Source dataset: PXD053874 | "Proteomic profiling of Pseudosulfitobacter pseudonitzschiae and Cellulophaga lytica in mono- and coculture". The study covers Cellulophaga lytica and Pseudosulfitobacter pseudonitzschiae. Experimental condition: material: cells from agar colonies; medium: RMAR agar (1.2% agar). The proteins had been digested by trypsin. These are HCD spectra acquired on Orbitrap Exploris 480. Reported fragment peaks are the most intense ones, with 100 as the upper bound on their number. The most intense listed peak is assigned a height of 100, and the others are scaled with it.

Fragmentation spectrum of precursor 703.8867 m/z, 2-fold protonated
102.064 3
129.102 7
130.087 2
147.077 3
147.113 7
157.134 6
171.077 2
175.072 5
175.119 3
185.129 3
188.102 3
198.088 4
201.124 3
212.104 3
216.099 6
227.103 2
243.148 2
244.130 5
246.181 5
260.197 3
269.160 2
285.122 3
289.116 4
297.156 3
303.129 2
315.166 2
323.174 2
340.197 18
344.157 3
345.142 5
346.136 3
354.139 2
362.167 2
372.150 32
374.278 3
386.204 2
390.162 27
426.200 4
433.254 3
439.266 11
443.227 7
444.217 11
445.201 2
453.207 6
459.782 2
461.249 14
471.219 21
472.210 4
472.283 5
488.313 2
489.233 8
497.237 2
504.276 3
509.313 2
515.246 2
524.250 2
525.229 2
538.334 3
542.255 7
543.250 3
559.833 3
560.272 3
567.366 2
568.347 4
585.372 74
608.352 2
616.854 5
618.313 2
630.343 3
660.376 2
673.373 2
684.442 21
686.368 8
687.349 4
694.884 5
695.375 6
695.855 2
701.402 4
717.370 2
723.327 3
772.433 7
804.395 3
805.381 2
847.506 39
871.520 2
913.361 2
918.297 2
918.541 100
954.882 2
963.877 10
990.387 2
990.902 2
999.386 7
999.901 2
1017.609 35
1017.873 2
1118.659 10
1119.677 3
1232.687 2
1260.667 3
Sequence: SSNTVAYVPNKVK
Certainty: high
Monoisotopic mass: 1405.7565 Da
Precursor error: +1.6 ppm
Matched intensity: 75%
Bond coverage: 12 of 12
Protein match: Adenosylhomocysteinase (ahcY, F0RE81)
Location: 2-14
Precursor neutral mass: 1405.759 Da
Residues whose order the peaks leave open: none
Peak identities:
129.102: y1-H2O
130.087: y1-NH3
147.077: a2
147.113: y1
175.072: b2
188.102: int. NT-CO
198.088: int. NT-H2O
201.124: int. TV
212.104: int. PN
216.099: int. NT
243.148: int. NK
246.181: y2
285.122: int. SNT-H2O
289.116: b3
297.156: int. NTV-H2O
303.129: int. SNT
315.166: int. NTV
340.197: int. PNK
362.167: a4
372.150: b4-H2O
374.278: y3
386.204: int. NTVA
390.162: b4
439.266: int. VPNK
459.782: y8^2+
471.219: b5-H2O
472.210: b5-NH3
488.313: y4
489.233: b5
509.313: y9^2+
542.255: b6-H2O
543.250: b6-NH3
559.833: y10^2+
560.272: b6
568.347: y5-NH3
585.372: y5
608.352: y11-NH3^2+
616.854: y11^2+
660.376: y12^2+
684.442: y6
694.884: p-H2O^2+
695.375: p-NH3^2+
723.327: b7
804.395: b8-H2O
805.381: b8-NH3
847.506: y7
918.541: y8
1017.609: y9
1118.659: y10
1232.687: y11
1260.667: b12